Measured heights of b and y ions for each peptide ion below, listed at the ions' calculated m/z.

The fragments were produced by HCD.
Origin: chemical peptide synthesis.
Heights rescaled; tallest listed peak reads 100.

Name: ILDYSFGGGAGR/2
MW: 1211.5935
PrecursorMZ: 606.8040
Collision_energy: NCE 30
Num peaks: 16
175.119 2 y1
227.175 29 b2
232.140 2 y2
303.178 2 y3
342.202 37 b3
360.199 2 y4
417.220 7 y5
436.206 3 y9^2
474.242 41 y6
505.266 3 b4
621.310 35 y7
708.342 55 y8
853.409 2 b8
871.406 39 y9
986.433 100 y10
1099.517 14 y11

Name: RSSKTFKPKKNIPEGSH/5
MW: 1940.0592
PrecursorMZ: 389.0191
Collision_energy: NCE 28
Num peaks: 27
156.077 72 y1
230.137 7 b4^2
243.109 15 y2
244.140 10 b2
263.616 100 y5^2
280.661 13 b5^2
300.130 57 y3
331.172 32 b3
354.195 6 b6^2
369.537 1 y10^3
396.912 10 b10^3
412.235 2 y11^3
418.243 28 b7^2
429.173 52 y4
434.926 52 b11^3
459.267 50 b4
472.621 45 b12^3
494.940 13 y13^3
526.226 93 y5
530.817 5 b9^2
553.801 10 y10^2
560.315 3 b5
594.864 8 b10^2
617.849 3 y11^2
651.886 9 b11^2
707.383 8 b6
835.478 5 b7

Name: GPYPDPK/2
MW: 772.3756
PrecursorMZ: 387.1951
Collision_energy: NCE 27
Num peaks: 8
147.113 8 y1
155.081 41 b2
244.166 100 y2
318.145 19 b3
359.193 2 y3
456.245 17 y4
530.225 6 b5
619.309 15 y5

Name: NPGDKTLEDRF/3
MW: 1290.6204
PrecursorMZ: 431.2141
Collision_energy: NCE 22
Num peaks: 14
166.086 7 y1
212.103 11 b2
283.632 15 y4^2
322.187 7 y2
340.174 15 y5^2
390.698 7 y6^2
437.214 56 y3
454.745 7 y7^2
512.259 7 y8^2
540.770 96 y9^2
566.257 100 y4
589.296 63 y10^2
679.341 15 y5
780.389 7 y6

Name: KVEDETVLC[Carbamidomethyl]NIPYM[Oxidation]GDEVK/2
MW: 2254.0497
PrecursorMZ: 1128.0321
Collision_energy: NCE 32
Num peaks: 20
147.113 3 y1
228.171 5 b2
246.181 11 y2
357.213 12 b3
375.224 3 y3
472.240 22 b4
547.272 19 y5
601.283 11 b5
694.308 3 y6
702.330 12 b6
801.399 33 b7
914.483 23 b8
954.424 100 y8
1067.508 5 y9
1074.514 12 b9
1181.551 5 y10
1188.557 12 b10
1301.641 39 b11
1341.581 17 y11
1454.665 12 y12